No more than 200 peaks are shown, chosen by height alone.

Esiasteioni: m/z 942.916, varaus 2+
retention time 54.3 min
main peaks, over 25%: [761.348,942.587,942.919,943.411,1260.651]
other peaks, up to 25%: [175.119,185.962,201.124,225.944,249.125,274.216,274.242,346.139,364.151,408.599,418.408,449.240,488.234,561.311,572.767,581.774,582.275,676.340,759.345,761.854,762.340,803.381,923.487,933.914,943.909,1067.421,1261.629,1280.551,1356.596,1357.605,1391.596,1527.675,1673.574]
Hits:
  FTDIMDEEIDDERTR, highly likely
PTMs: none
Elemental formula: C77H121N21O32S
Theoretical neutral mass: 1883.8207 Da
Backbone bonds with an ion: 6 of 14
Source protein: Protein Obscurin (Obsc, A8DYP0)
Location: 3596-3610
Organism: Drosophila melanogaster
Measured neutral mass: 1883.817 Da
Order not shown by the fragments: F1-T2, I4-D6, E7-D10, E12-T14
Labelled peaks: 942.919 (precursor²⁺), 761.348 (y12²⁺), 581.774 (y9²⁺), 561.311 (y4), 761.854 (y12²⁺ iso1), 364.151 (b3), 676.340 (y5), 175.119 (y1), 582.275 (y9²⁺ iso1), 346.139 (b3-H2O), 572.767 (y9-H2O²⁺), 933.914 (precursor-H2O²⁺), 249.125 (b2)

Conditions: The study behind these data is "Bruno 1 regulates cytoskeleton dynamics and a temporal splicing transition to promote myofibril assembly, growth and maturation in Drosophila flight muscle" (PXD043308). The sample was prepared from Drosophila melanogaster. The study examines how the CELF family RNA-binding protein Bruno 1 (Bru1) controls myofibril assembly, growth and maturation and a developmental splicing transition in Drosophila indirect flight muscle. Whole-proteome label-free mass spectrometry compared control (w1118) and bru1 mutant (bru1M2) flight muscle at 72 h after puparium formation and in 1-day adults, with 4 biological replicates per genotype, alongside mRNA-Seq. Experimental condition: material: flight muscle. Enzymatic digestion was performed using trypsin. The measurements used Q Exactive HF as the mass spectrometer and HCD for fragmentation.